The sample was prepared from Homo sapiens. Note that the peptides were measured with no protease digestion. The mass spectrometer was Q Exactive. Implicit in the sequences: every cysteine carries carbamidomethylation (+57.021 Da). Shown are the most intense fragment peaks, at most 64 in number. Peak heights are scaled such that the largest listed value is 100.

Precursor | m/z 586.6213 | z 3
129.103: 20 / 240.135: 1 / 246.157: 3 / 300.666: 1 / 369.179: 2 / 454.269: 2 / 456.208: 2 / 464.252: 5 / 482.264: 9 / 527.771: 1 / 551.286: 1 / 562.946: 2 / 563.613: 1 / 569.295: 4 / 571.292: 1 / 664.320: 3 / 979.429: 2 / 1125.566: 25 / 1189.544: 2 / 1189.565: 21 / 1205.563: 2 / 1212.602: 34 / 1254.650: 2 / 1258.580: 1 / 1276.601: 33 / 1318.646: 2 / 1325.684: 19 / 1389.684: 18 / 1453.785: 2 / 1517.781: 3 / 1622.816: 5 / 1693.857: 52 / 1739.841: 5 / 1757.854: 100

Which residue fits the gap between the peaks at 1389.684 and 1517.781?
The distance between the peaks is 128.097, which fits the residue mass of lysine (K), 128.095.

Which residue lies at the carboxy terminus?
A = alanine.

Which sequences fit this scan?
[Gln->pyro-Glu]-QEKLSPLGEEM[Oxidation]RDRA
Conf.: 99%

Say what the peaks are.
246.16 y2
369.18 b3
454.27 a4
464.25 b4-H2O
482.26 b4
551.29 b5-H2O
569.30 b5
664.32 y5
979.43 y8
1125.57 y10-CH4SO
1189.57 y10
1212.60 y11-CH4SO
1258.58 y11-H2O
1276.60 y11
1325.68 y12-CH4SO
1389.68 y12
1453.79 y13-CH4SO
1517.78 y13
1757.85 prec

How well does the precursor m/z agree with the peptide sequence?
The calculated value is m/z 586.6211, and the resulting error is +0.4 ppm.

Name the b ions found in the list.
b3, b4 and b5.

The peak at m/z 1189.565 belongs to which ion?
m/z 1189.565 is y10: the last 10 residues (PLGEEMRDRA), charge 1+.

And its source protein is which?
Apolipoprotein A-I (APOA1, P02647), residues 162 to 176.